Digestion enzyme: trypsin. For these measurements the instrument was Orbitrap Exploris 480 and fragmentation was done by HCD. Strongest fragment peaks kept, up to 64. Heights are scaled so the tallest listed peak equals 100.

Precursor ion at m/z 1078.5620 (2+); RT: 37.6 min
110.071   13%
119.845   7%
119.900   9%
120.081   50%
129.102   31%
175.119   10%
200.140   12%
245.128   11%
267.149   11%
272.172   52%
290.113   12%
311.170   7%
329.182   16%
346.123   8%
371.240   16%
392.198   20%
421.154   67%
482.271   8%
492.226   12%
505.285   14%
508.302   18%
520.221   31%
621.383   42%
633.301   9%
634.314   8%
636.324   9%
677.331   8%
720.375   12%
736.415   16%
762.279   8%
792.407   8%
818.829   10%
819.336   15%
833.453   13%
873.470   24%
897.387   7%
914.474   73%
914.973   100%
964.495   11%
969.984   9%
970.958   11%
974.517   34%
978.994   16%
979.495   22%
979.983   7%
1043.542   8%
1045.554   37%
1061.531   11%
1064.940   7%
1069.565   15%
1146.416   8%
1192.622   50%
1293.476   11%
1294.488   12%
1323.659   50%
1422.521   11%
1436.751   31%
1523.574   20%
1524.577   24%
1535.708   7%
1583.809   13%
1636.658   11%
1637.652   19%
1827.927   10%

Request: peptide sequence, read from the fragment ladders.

The neutral mass calculated from the precursor m/z 1078.5620 and charge 2+ is 2155.109 Da.

y ions read from the C-terminal end; the starting point is water plus a proton (19.018):
y1 175.119: +156.101 = R
y2 272.172: +97.053 = P
y3 371.240: +99.068 = V
y4 508.302: +137.062 = H
y5 621.383: +113.081 = L/I
y6 736.415: +115.032 = D
y7 873.470: +137.055 = H
y8 974.517: +101.047 = T
y9 1045.554: +71.037 = A
y10 1192.622: +147.068 = F
y11 1323.659: +131.037 = M
y12 1436.751: +113.092 = L/I
y13 1583.809: +147.058 = F
y15 1827.927: +244.118 = a gap that could be F + P, or L/I + M
Mass difference, last y ion to MH+: 328.19 = a gap (residues unknown)

b series, reading in from the N-terminus, initial value a proton (1.007):
b2 200.140: +199.133 = a gap that could be A + K
b3 329.182: +129.042 = E
b? 720.375: +391.193 = a gap (residues unknown)
b? 833.453: +113.078 = L/I
b? 964.495: +131.042 = M

Sequence with mass gaps: <gap 199.133>E<gap 244.118>FLMFATHDLHVPR. I and L are not distinguished.

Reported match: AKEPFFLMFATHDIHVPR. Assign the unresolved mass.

- AK: calculated 199.132, observed 199.133
- PF: calculated 244.121, observed 244.118
Peptide mass: 2155.104 Da (calculated).

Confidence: confident
Assignments:
110.071	imm. H
120.081	imm. F
175.119	y1
200.140	b2
245.128	internal PF
272.172	y2
311.170	b3-H2O
329.182	b3
371.240	y3
392.198	internal PFF
505.285	internal PFFL
508.302	y4
621.383	y5
636.324	internal PFFLM
720.375	b6
736.415	y6
792.407	y13++
833.453	b7
873.470	y7
914.474	y15++
914.973	y15++ isotope
964.495	b8
969.984	y16-H2O++
974.517	y8
978.994	y16++
979.495	y16++ isotope
1045.554	y9
1069.565	p-H2O++
1192.622	y10
1323.659	y11
1436.751	y12
1583.809	y13
1827.927	y15